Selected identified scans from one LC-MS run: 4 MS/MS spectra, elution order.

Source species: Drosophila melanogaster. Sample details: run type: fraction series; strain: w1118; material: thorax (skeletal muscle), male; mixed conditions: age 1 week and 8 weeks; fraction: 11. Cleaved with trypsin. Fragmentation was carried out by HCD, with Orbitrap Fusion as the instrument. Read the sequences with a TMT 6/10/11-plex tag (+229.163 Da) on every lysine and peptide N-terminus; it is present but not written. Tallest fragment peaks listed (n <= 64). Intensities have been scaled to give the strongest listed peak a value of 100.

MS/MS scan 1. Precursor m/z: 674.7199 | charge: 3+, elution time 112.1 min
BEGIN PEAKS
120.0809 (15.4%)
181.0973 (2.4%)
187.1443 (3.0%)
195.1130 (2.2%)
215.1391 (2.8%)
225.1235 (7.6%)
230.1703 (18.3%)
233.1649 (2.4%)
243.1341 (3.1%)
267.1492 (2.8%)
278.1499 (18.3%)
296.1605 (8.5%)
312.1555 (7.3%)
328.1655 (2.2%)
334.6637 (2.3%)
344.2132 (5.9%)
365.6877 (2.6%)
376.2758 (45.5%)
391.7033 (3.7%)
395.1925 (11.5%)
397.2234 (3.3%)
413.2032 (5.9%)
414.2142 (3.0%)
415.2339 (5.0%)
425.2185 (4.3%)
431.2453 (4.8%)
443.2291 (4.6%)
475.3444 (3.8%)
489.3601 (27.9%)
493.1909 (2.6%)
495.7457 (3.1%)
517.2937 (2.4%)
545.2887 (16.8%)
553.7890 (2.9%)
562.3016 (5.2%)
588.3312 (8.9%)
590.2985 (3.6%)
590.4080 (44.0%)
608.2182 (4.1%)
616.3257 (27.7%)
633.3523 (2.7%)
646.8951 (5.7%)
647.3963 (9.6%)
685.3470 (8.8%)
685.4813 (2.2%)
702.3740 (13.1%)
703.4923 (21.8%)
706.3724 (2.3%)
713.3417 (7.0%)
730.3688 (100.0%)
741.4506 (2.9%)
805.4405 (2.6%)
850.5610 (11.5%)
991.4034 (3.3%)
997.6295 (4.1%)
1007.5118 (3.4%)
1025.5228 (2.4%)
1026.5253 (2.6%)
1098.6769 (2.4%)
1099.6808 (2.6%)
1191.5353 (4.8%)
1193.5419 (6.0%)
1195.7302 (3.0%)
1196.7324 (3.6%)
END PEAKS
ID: NSNANPPTFFLTLK
Assignment confidence: high, 99%
Stretches of unproven order: none
Annotated peaks:
BEGIN PEAKS
120.0809 (15.4%) [imm. F]
181.0973 (2.4%) [n/a]
187.1443 (3.0%) [internal LT-CO]
195.1130 (2.2%) [internal PP]
215.1391 (2.8%) [internal LT]
225.1235 (7.6%) [n/a]
230.1703 (18.3%) [intact tag]
233.1649 (2.4%) [n/a]
243.1341 (3.1%) [n/a]
267.1492 (2.8%) [n/a]
278.1499 (18.3%) [internal PPT-H2O]
296.1605 (8.5%) [internal PPT]
312.1555 (7.3%) [n/a]
328.1655 (2.2%) [n/a]
334.6637 (2.3%) [n/a]
344.2132 (5.9%) [b1]
365.6877 (2.6%) [n/a]
376.2758 (45.5%) [y1]
391.7033 (3.7%) [n/a]
395.1925 (11.5%) [n/a]
397.2234 (3.3%) [n/a]
413.2032 (5.9%) [n/a]
414.2142 (3.0%) [b2-NH3]
415.2339 (5.0%) [n/a]
425.2185 (4.3%) [n/a]
431.2453 (4.8%) [b2]
443.2291 (4.6%) [internal PPTF]
475.3444 (3.8%) [n/a]
489.3601 (27.9%) [y2]
493.1909 (2.6%) [n/a]
495.7457 (3.1%) [n/a]
517.2937 (2.4%) [a3]
545.2887 (16.8%) [b3]
553.7890 (2.9%) [n/a]
562.3016 (5.2%) [n/a]
588.3312 (8.9%) [a4]
590.2985 (3.6%) [internal PPTFF]
590.4080 (44.0%) [y3]
608.2182 (4.1%) [n/a]
616.3257 (27.7%) [b4]
633.3523 (2.7%) [n/a]
646.8951 (5.7%) [y9^2+]
647.3963 (9.6%) [n/a]
685.3470 (8.8%) [n/a]
685.4813 (2.2%) [y4-H2O]
702.3740 (13.1%) [a5]
703.4923 (21.8%) [y4]
706.3724 (2.3%) [n/a]
713.3417 (7.0%) [b5-NH3]
730.3688 (100.0%) [b5]
741.4506 (2.9%) [n/a]
805.4405 (2.6%) [n/a]
850.5610 (11.5%) [y5]
991.4034 (3.3%) [n/a]
997.6295 (4.1%) [y6]
1007.5118 (3.4%) [b8-H2O]
1025.5228 (2.4%) [b8]
1026.5253 (2.6%) [b8 isotope]
1098.6769 (2.4%) [y7]
1099.6808 (2.6%) [y7 isotope]
1191.5353 (4.8%) [n/a]
1193.5419 (6.0%) [n/a]
1195.7302 (3.0%) [y8]
1196.7324 (3.6%) [y8 isotope]
END PEAKS

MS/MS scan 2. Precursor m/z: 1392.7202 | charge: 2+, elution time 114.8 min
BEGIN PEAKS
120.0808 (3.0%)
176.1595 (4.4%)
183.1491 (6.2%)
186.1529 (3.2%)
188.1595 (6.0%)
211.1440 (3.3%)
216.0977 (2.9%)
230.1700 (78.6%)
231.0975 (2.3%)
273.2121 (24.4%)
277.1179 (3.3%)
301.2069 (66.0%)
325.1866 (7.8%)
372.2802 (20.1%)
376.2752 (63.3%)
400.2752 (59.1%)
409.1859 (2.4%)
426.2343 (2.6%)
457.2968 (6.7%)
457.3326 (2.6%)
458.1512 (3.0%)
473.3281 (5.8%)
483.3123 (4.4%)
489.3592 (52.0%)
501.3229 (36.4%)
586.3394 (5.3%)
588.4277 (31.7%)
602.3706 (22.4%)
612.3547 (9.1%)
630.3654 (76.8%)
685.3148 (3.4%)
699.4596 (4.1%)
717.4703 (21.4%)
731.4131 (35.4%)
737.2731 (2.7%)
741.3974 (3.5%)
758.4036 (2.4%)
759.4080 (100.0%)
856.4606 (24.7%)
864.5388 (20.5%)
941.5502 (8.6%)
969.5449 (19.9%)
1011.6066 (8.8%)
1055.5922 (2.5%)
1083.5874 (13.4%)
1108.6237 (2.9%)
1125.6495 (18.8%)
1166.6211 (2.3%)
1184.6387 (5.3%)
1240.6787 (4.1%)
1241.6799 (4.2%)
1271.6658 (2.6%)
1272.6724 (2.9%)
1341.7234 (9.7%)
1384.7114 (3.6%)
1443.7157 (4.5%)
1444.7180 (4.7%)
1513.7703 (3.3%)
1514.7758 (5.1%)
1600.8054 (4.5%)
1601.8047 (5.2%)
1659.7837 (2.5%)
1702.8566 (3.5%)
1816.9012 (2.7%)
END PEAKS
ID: AVTEEPINTSGDTDNFFEVLK
Assignment confidence: high, 99%
Stretches of unproven order: G11-D12
Annotated peaks:
BEGIN PEAKS
120.0808 (3.0%) [imm. F]
176.1595 (4.4%) [n/a]
183.1491 (6.2%) [internal PI-CO]
186.1529 (3.2%) [n/a]
188.1595 (6.0%) [n/a]
211.1440 (3.3%) [internal PI]
216.0977 (2.9%) [internal NT]
230.1700 (78.6%) [intact tag]
231.0975 (2.3%) [internal TE]
273.2121 (24.4%) [a1]
277.1179 (3.3%) [internal FE]
301.2069 (66.0%) [b1]
325.1866 (7.8%) [internal PIN]
372.2802 (20.1%) [a2]
376.2752 (63.3%) [y1]
400.2752 (59.1%) [b2]
409.1859 (2.4%) [internal NFF]
426.2343 (2.6%) [internal PINT]
457.2968 (6.7%) [n/a]
457.3326 (2.6%) [n/a]
458.1512 (3.0%) [n/a]
473.3281 (5.8%) [a3]
483.3123 (4.4%) [b3-H2O]
489.3592 (52.0%) [y2]
501.3229 (36.4%) [b3]
586.3394 (5.3%) [n/a]
588.4277 (31.7%) [y3]
602.3706 (22.4%) [a4]
612.3547 (9.1%) [b4-H2O]
630.3654 (76.8%) [b4]
685.3148 (3.4%) [n/a]
699.4596 (4.1%) [y4-H2O]
717.4703 (21.4%) [y4]
731.4131 (35.4%) [a5]
737.2731 (2.7%) [n/a]
741.3974 (3.5%) [b5-H2O]
758.4036 (2.4%) [n/a]
759.4080 (100.0%) [b5]
856.4606 (24.7%) [b6]
864.5388 (20.5%) [y5]
941.5502 (8.6%) [a7]
969.5449 (19.9%) [b7]
1011.6066 (8.8%) [y6]
1055.5922 (2.5%) [a8]
1083.5874 (13.4%) [b8]
1108.6237 (2.9%) [y7-NH3]
1125.6495 (18.8%) [y7]
1166.6211 (2.3%) [b9-H2O]
1184.6387 (5.3%) [b9]
1240.6787 (4.1%) [y8]
1241.6799 (4.2%) [y8 isotope]
1271.6658 (2.6%) [b10]
1272.6724 (2.9%) [b10 isotope]
1341.7234 (9.7%) [y9]
1384.7114 (3.6%) [n/a]
1443.7157 (4.5%) [b12]
1444.7180 (4.7%) [b12 isotope]
1513.7703 (3.3%) [y11]
1514.7758 (5.1%) [y11 isotope]
1600.8054 (4.5%) [y12]
1601.8047 (5.2%) [y12 isotope]
1659.7837 (2.5%) [b14]
1702.8566 (3.5%) [n/a]
1816.9012 (2.7%) [n/a]
END PEAKS

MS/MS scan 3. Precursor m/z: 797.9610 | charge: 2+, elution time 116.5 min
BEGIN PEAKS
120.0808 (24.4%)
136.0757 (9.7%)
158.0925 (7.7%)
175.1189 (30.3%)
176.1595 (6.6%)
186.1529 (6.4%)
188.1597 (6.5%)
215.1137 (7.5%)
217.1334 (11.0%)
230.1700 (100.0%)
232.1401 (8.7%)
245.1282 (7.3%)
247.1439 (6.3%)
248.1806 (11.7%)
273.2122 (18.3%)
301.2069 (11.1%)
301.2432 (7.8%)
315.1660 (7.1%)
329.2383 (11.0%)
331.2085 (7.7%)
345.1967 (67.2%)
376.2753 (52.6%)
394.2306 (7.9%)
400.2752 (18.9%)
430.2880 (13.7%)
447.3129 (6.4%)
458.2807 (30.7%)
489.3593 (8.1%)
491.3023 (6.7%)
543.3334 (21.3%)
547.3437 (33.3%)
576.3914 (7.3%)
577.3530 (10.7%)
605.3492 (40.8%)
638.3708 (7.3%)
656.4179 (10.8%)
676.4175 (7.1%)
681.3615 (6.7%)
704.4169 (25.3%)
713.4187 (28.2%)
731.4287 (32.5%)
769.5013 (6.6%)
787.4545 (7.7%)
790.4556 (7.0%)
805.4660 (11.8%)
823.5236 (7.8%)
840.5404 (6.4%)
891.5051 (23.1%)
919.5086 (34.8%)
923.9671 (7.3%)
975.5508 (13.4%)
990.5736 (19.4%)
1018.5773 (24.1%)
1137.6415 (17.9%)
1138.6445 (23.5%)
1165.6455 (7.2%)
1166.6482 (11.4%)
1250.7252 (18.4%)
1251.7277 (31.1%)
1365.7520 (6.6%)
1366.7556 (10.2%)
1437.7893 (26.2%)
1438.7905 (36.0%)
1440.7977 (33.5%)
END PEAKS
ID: DLFVTNVFVVGR
Assignment confidence: high, 99%
Stretches of unproven order: none
Annotated peaks:
BEGIN PEAKS
120.0808 (24.4%) [imm. F]
136.0757 (9.7%) [n/a]
158.0925 (7.7%) [y1-NH3]
175.1189 (30.3%) [y1]
176.1595 (6.6%) [n/a]
186.1529 (6.4%) [n/a]
188.1597 (6.5%) [n/a]
215.1137 (7.5%) [y2-NH3]
217.1334 (11.0%) [n/a]
230.1700 (100.0%) [intact tag]
232.1401 (8.7%) [y2]
245.1282 (7.3%) [n/a]
247.1439 (6.3%) [n/a]
248.1806 (11.7%) [n/a]
273.2122 (18.3%) [n/a]
301.2069 (11.1%) [n/a]
301.2432 (7.8%) [n/a]
315.1660 (7.1%) [internal VTN]
329.2383 (11.0%) [n/a]
331.2085 (7.7%) [y3]
345.1967 (67.2%) [b1]
376.2753 (52.6%) [n/a]
394.2306 (7.9%) [n/a]
400.2752 (18.9%) [n/a]
430.2880 (13.7%) [a2]
447.3129 (6.4%) [n/a]
458.2807 (30.7%) [b2]
489.3593 (8.1%) [n/a]
491.3023 (6.7%) [n/a]
543.3334 (21.3%) [n/a]
547.3437 (33.3%) [n/a]
576.3914 (7.3%) [n/a]
577.3530 (10.7%) [n/a]
605.3492 (40.8%) [b3]
638.3708 (7.3%) [n/a]
656.4179 (10.8%) [n/a]
676.4175 (7.1%) [y6]
681.3615 (6.7%) [n/a]
704.4169 (25.3%) [b4]
713.4187 (28.2%) [n/a]
731.4287 (32.5%) [n/a]
769.5013 (6.6%) [n/a]
787.4545 (7.7%) [b5-H2O]
790.4556 (7.0%) [y7]
805.4660 (11.8%) [b5]
823.5236 (7.8%) [n/a]
840.5404 (6.4%) [n/a]
891.5051 (23.1%) [y8]
919.5086 (34.8%) [b6]
923.9671 (7.3%) [n/a]
975.5508 (13.4%) [n/a]
990.5736 (19.4%) [y9]
1018.5773 (24.1%) [b7]
1137.6415 (17.9%) [y10]
1138.6445 (23.5%) [y10 isotope]
1165.6455 (7.2%) [b8]
1166.6482 (11.4%) [n/a]
1250.7252 (18.4%) [y11]
1251.7277 (31.1%) [n/a]
1365.7520 (6.6%) [n/a]
1366.7556 (10.2%) [n/a]
1437.7893 (26.2%) [n/a]
1438.7905 (36.0%) [n/a]
1440.7977 (33.5%) [n/a]
END PEAKS

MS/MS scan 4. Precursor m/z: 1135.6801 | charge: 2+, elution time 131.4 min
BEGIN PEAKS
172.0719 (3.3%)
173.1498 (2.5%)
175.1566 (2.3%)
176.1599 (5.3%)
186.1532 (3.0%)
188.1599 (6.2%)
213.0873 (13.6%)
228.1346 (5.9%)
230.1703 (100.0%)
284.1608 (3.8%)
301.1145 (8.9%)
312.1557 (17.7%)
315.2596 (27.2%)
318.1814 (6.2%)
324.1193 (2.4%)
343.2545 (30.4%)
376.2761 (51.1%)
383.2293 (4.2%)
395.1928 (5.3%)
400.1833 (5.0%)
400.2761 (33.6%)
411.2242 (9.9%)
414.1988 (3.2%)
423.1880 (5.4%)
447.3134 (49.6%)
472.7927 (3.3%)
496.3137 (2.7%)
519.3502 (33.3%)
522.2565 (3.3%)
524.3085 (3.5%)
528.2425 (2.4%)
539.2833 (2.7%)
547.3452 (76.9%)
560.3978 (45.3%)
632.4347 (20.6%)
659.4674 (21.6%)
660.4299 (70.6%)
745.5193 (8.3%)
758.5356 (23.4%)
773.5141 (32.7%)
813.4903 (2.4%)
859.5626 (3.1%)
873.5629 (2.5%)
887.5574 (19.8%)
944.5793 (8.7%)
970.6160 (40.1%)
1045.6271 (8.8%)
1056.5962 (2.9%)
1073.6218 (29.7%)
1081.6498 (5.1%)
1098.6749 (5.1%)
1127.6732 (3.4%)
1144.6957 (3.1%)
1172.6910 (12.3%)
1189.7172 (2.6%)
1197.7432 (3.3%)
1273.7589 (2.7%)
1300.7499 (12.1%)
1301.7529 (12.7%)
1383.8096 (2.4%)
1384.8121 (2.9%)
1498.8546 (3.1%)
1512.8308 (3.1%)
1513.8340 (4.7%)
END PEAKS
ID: IGFLINGEVQPDVVLAK
Assignment confidence: high, 99%
Stretches of unproven order: none
Annotated peaks:
BEGIN PEAKS
172.0719 (3.3%) [internal NG]
173.1498 (2.5%) [n/a]
175.1566 (2.3%) [n/a]
176.1599 (5.3%) [n/a]
186.1532 (3.0%) [n/a]
188.1599 (6.2%) [n/a]
213.0873 (13.6%) [internal PD]
228.1346 (5.9%) [internal IN]
230.1703 (100.0%) [intact tag]
284.1608 (3.8%) [n/a]
301.1145 (8.9%) [internal NGE]
312.1557 (17.7%) [internal PDV]
315.2596 (27.2%) [a1]
318.1814 (6.2%) [internal GFL]
324.1193 (2.4%) [n/a]
343.2545 (30.4%) [b1]
376.2761 (51.1%) [y1]
383.2293 (4.2%) [n/a]
395.1928 (5.3%) [n/a]
400.1833 (5.0%) [internal NGEV]
400.2761 (33.6%) [b2]
411.2242 (9.9%) [internal PDVV]
414.1988 (3.2%) [internal INGE]
423.1880 (5.4%) [n/a]
447.3134 (49.6%) [y2]
472.7927 (3.3%) [n/a]
496.3137 (2.7%) [n/a]
519.3502 (33.3%) [a3]
522.2565 (3.3%) [n/a]
524.3085 (3.5%) [internal PDVVL]
528.2425 (2.4%) [n/a]
539.2833 (2.7%) [n/a]
547.3452 (76.9%) [b3]
560.3978 (45.3%) [y3]
632.4347 (20.6%) [a4]
659.4674 (21.6%) [y4]
660.4299 (70.6%) [b4]
745.5193 (8.3%) [a5]
758.5356 (23.4%) [y5]
773.5141 (32.7%) [b5]
813.4903 (2.4%) [n/a]
859.5626 (3.1%) [a6]
873.5629 (2.5%) [y6]
887.5574 (19.8%) [b6]
944.5793 (8.7%) [b7]
970.6160 (40.1%) [y7]
1045.6271 (8.8%) [a8]
1056.5962 (2.9%) [b8-NH3]
1073.6218 (29.7%) [b8]
1081.6498 (5.1%) [y8-NH3]
1098.6749 (5.1%) [y8]
1127.6732 (3.4%) [n/a]
1144.6957 (3.1%) [a9]
1172.6910 (12.3%) [b9]
1189.7172 (2.6%) [n/a]
1197.7432 (3.3%) [y9]
1273.7589 (2.7%) [n/a]
1300.7499 (12.1%) [b10]
1301.7529 (12.7%) [b10 isotope]
1383.8096 (2.4%) [y11]
1384.8121 (2.9%) [y11 isotope]
1498.8546 (3.1%) [n/a]
1512.8308 (3.1%) [b12]
1513.8340 (4.7%) [b12 isotope]
END PEAKS